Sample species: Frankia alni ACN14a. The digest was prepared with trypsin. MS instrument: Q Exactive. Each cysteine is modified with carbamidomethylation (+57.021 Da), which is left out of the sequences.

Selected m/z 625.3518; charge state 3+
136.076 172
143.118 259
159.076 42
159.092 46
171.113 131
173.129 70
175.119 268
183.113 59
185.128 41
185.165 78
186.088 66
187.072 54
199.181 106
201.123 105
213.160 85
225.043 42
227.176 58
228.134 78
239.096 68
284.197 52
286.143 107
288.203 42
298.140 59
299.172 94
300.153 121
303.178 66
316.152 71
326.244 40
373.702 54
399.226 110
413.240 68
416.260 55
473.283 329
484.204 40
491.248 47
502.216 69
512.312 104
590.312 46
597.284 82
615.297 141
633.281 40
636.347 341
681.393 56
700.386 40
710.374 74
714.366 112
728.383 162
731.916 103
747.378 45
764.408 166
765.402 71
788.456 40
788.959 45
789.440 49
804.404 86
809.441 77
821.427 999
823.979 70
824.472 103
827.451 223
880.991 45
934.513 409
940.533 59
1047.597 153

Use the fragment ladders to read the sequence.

Precursor at m/z 625.3518 and 3+, hence neutral mass 1873.034 Da.

With water plus a proton (19.018) as the starting point, the y ladder from the C-terminus reads:
y1 175.119: +156.101 = R
y2 303.178: +128.059 = Q
y3 416.260: +113.082 = L/I
y4 473.283: +57.023 = G
y5 636.347: +163.064 = Y
y6 764.408: +128.061 = Q
y7 821.427: +57.019 = G
y8 934.513: +113.086 = L/I
y9 1047.597: +113.084 = L/I
MH+ exceeds the last y ion by 826.44, corresponding to a stretch that the mass alone does not identify

Start at 1.007 (a proton) and follow the b series from the N-terminus:
b2 201.123: +200.116 = a gap (could be L/I + S, or T + V, in either order)
b3 316.152: +115.029 = D
b? 615.297: +299.145 = a gap (could be L/I + W, in either order)
b? 728.383: +113.086 = L/I
b? 827.451: +99.068 = V
b? 940.533: +113.082 = L/I

Sequence with mass gaps: {200.116}D{299.145}LVLLGQYGLQR. L is written for L/I.

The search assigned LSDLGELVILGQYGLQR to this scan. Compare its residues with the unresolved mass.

200.116 = LS (calculated 200.116)
299.145 = LGE (calculated 299.148)
The peptide's calculated mass is 1873.031 Da.

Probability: 99%
Annotated peaks: 136.076 -> Y immonium | 143.118 -> int LG-CO | 159.076 -> int GE-CO | 171.113 -> int LG | 173.129 -> a2 | 175.119 -> y1 | 183.113 -> b2-H2O | 185.165 -> int LV-CO | 186.088 -> int GQ | 187.072 -> int GE | 199.181 -> int IL-CO | 201.123 -> b2 | 213.160 -> int LV | 227.176 -> int IL | 284.197 -> int ILG | 298.140 -> b3-H2O | 299.172 -> int LGQ | 300.153 -> int LGE | 303.178 -> y2 | 316.152 -> b3 | 326.244 -> int LVI | 399.226 -> int GELV | 413.240 -> int LGEL | 416.260 -> y3 | 473.283 -> y4 | 597.284 -> b6-H2O | 615.297 -> b6 | 636.347 -> y5 | 700.386 -> a7 | 710.374 -> b7-H2O | 728.383 -> b7 | 747.378 -> y6-NH3 | 764.408 -> y6 | 804.404 -> y7-NH3 | 809.441 -> b8-H2O | 821.427 -> y7 | 827.451 -> b8 | 880.991 -> y16++ | 934.513 -> y8 | 940.533 -> b9 | 1047.597 -> y9